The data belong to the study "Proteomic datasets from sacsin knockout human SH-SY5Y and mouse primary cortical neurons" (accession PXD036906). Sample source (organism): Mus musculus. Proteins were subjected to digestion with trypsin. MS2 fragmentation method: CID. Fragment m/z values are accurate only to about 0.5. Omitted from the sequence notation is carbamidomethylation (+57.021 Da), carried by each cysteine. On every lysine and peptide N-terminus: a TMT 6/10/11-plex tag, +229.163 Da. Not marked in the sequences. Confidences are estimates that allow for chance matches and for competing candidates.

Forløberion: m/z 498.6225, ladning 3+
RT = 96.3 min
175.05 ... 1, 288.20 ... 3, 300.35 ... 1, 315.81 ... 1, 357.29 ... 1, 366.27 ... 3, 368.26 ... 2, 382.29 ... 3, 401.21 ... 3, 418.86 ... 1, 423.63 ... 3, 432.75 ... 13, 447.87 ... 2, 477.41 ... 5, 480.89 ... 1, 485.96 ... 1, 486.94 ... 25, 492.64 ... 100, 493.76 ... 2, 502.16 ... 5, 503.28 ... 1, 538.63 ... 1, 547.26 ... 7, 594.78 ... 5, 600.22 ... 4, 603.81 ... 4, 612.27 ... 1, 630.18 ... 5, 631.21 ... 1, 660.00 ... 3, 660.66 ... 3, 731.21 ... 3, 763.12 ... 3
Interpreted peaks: 288.20 y2, 401.21 y3, 502.16 y4, 630.18 y5, 731.21 y6, 366.27 y6 2+, 600.22 b3, 763.12 b4, 432.75 b5 2+, 547.26 b7 2+, 603.81 b8 2+, 423.63 b5-H2O 2+, 594.78 b8-H2O 2+, 492.64 parent-H2O 3+, 503.28 y4 isotope, 631.21 y5 isotope
Best candidate: LQEYTQTILR (prob. 99%)
Modified residues: only the fixed ones
Calculated mass: 1492.8452 Da
Precursor error: +0.3 ppm
Intensity explained: 75%
Cleavages seen: 6 of 9
Protein match: Calretinin (Calb2, Q08331)
Residues: 152-161
Protein's organism: Mus musculus
Measured neutral mass: 1492.846 Da
Order not fixed by the main ion series: L1-E3, L9-R10